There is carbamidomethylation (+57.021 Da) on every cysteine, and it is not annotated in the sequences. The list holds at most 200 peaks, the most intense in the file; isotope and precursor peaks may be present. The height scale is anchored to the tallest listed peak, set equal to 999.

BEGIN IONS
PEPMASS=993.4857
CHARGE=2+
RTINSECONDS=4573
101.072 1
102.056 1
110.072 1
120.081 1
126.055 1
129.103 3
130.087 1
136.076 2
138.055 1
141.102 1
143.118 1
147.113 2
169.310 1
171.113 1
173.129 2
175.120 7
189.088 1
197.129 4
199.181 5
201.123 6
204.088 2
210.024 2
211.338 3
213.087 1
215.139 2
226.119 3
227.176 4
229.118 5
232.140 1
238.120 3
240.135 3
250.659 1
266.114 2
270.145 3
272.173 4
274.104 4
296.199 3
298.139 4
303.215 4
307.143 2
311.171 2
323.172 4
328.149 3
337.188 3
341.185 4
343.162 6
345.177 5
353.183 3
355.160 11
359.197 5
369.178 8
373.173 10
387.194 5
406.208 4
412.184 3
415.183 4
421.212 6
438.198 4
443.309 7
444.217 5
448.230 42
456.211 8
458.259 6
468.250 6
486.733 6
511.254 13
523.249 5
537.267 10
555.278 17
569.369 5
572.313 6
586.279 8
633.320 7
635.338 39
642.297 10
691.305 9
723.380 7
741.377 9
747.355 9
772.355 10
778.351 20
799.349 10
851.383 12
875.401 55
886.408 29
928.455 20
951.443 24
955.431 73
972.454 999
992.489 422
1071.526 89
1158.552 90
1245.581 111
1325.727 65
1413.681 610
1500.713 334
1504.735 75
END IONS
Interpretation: VEGSISPASSVPPSAGDSWR, firm
Modified residues: none; Monoisotopic mass: 1984.9490 Da; Error: +3.9 ppm; Protein: Eukaryotic translation initiation factor 3 subunit 10, putative (BN1205_047740, B9PUT9); Location: 922-941; Residues whose order the peaks leave open: V1-E2, G3-S4, P7-A8, S14-D17, S18-W19
Peak annotations: 972.454 y9, 1413.681 y14, 1500.713 y15, 1245.581 y12, 1158.552 y11, 1071.526 y10, 955.431 y9-NH3, 875.401 y8, 448.230 y3, 778.351 y7, 555.278 b6-H2O, 355.160 b4-H2O, 373.173 b4, 741.377 b8, 175.120 y1, 201.123 a2, 468.250 b5-H2O, 343.162 internal-SPAS, 229.118 b2, 345.177 a4, 197.129 internal-VP, 274.104 internal-EGS, 353.183 internal-PPSA, 102.056 Imm-E

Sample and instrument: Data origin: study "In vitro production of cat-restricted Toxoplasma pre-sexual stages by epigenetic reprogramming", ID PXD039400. The study's record names Homo sapiens and Toxoplasma gondii RH. Sample conditions: strain: RH AP2XII-1 mAID / AP2XI-2 mAID; material: infected human foreskin fibroblast cells; genotype: AP2XII-1 and AP2XI-2 conditional double knockdown (auxin-inducible degron); treatment: indole-3-acetic acid (AP2 depletion); time: 48 h; medium: DMEM with 10% fetal bovine serum. The peptides come from proteins digested with trypsin. Recorded on Q Exactive HF.